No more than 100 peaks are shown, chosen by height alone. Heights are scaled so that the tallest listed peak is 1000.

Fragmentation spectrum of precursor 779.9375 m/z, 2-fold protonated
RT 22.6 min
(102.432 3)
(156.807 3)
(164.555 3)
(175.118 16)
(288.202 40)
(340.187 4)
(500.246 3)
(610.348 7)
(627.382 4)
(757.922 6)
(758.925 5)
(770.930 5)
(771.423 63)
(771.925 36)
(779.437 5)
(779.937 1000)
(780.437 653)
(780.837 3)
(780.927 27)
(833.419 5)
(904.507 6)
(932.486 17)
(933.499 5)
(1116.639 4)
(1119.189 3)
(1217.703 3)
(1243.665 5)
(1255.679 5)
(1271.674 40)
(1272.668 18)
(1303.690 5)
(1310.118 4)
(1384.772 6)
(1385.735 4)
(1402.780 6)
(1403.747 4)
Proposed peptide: RVGGATYQVPIEIR [probable]
Molecular formula: C69H115N21O20
Calculated monoisotopic mass: 1557.8627 Da
Mass error: -1.5 ppm
Matched intensity: 95%
Backbone bonds with an ion: 6 of 13
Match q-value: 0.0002
Protein match: Small ribosomal subunit protein uS7 (rpsG, A0A4P9C8U5)
Position in protein: 79-92
Ion assignments:
- 175.118: y1
- 288.202: y2
- 627.382: y5
- 1303.690: y12
- 1402.780: y13
- 833.419: b8
- 932.486: b9
- 1271.674: b12
- 1384.772: b13
- 610.348: y5-NH3
- 1385.735: y13-NH3
- 770.930: parent-H2O^2
- 771.423: parent-NH3^2
- 779.937: parent^2
- 340.187: int(PIE)
- 771.925: parent-NH3^2+i
- 780.437: parent^2+i
- 1272.668: b12+i

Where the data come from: Sample organism: Eubacterium maltosivorans. Recorded for this sample: material: cells; medium: basal medium with 2.5 g/L peptone and 2.5 g/L yeast extract; time: late exponential phase. Digested with trypsin. Instrument: Orbitrap Exploris 480, HCD.